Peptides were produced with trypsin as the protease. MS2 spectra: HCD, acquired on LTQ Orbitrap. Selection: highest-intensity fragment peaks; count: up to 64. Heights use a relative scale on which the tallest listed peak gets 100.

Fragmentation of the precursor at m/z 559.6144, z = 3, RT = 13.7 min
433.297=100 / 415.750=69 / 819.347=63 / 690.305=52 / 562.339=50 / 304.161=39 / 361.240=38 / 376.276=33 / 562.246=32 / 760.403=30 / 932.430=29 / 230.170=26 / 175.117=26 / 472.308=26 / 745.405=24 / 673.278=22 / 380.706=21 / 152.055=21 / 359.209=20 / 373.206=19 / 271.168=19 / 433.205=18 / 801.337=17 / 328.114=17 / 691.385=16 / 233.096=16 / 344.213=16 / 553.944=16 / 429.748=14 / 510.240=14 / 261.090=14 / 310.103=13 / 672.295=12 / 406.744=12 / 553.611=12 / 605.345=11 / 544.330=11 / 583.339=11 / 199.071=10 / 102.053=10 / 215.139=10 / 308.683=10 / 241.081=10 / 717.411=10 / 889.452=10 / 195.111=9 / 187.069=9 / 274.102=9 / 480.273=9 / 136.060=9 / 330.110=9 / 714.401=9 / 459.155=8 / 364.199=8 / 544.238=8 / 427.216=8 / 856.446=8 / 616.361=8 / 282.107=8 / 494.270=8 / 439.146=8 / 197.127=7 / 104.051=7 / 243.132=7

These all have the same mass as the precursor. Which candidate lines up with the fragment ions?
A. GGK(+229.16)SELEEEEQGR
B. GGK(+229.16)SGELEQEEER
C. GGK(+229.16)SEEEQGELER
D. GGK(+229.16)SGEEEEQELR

B fits best.

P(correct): 99%
Fragment assignments: immonium E = 102.05 | y1 = 175.12 | whole tag = 230.17 | b4-H2O²⁺ = 271.17 | SGE internal = 274.10 | y2 = 304.16 | b5²⁺ = 308.68 | b6-H2O²⁺ = 364.20 | b6²⁺ = 373.21 | b7²⁺ = 429.75 | y3 = 433.21 | b3 = 472.31 | b8²⁺ = 494.27 | y4-H2O = 544.24 | precursor-H2O³⁺ = 553.61 | precursor-NH3³⁺ = 553.94 | y4 = 562.25 | b5 = 616.36 | y5-H2O = 672.30 | y5-NH3 = 673.28 | y5 = 690.31 | a6 = 717.41 | b6 = 745.41 | y6-H2O = 801.34 | y6 = 819.35 | y7 = 932.43